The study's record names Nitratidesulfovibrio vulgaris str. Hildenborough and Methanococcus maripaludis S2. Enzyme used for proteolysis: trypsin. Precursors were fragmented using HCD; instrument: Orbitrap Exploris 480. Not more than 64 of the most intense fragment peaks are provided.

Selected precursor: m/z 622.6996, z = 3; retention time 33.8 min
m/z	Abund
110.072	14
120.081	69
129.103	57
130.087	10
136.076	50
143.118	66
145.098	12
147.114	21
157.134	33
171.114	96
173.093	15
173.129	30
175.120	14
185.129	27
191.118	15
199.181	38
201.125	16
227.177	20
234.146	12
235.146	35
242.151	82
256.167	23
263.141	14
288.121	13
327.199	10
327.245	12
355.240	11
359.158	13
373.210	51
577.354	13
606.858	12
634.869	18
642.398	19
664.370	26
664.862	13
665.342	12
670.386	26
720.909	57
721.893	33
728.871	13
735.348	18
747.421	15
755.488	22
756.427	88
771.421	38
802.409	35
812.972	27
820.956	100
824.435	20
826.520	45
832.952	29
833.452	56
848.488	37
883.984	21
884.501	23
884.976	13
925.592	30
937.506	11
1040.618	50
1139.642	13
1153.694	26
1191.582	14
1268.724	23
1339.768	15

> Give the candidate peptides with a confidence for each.
#1 VAALATADLDVALRIPEK 99%

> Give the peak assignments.
171.11 = b2, 756.43 = y14(2+), 242.15 = b3, 143.12 = a2, 129.10 = y1-H2O, 720.91 = y13(2+), 373.21 = y3, 1040.62 = y9, 826.52 = y7, 848.49 = y16(2+), 157.13 = int. AL-CO, 925.59 = y8, 185.13 = int. AL, 812.97 = y15(2+), 670.39 = y12(2+), 1153.69 = y10, 1268.72 = y11, 256.17 = int. AAL, 755.49 = y6, 147.11 = y1, 642.40 = y5, 634.87 = y11(2+), 747.42 = y14-H2O(2+), 173.09 = int. AT, 1339.77 = y12, 577.35 = y10(2+), 288.12 = int. TAD, 359.16 = int. ATAD, 145.10 = int. AT-CO, 355.24 = b4, 130.09 = y1-NH3

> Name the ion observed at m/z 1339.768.
The ion y12 accounts for m/z 1339.768: the last 12 residues (ADLDVALRIPEK), charge 1+.

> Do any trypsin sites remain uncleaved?
Yes, 1; the enzyme did not cut after R14.

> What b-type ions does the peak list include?
b2, b3 and b4.

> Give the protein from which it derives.
Polyribonucleotide nucleotidyltransferase (pnp, Q72ER6, Nitratidesulfovibrio vulgaris), residues 249 to 266.